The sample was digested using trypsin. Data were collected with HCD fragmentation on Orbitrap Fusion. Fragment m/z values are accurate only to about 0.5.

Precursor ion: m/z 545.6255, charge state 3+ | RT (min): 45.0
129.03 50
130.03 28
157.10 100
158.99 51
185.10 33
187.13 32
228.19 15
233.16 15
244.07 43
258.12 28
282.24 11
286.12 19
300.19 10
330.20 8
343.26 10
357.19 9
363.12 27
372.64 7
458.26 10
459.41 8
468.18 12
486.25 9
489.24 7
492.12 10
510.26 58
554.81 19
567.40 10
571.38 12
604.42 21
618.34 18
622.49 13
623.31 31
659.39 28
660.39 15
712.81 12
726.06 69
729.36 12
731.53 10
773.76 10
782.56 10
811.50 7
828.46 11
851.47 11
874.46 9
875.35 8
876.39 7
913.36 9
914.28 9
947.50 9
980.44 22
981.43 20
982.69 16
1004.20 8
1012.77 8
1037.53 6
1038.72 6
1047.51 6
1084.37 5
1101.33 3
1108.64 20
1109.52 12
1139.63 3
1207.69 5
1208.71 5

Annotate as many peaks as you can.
[(129.03, "y1-H2O"), (157.10, "a2"), (185.10, "b2"), (258.12, "y2-H2O"), (300.19, "b3"), (363.12, "y3"), (492.12, "y4-H2O"), (510.26, "y4"), (604.42, "y10++"), (623.31, "y5"), (659.39, "y11-H2O++"), (726.06, "y12++"), (782.56, "y13++"), (851.47, "y7"), (913.36, "b8"), (980.44, "y8"), (1108.64, "y9"), (1109.52, "y9 13C"), (1207.69, "y10")]

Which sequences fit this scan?
ALDQVKEEVIFSEK - 0.99

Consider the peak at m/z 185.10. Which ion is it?
You are looking at b2 at m/z 185.10, which corresponds to the first 2 residues (AL), charge 1+.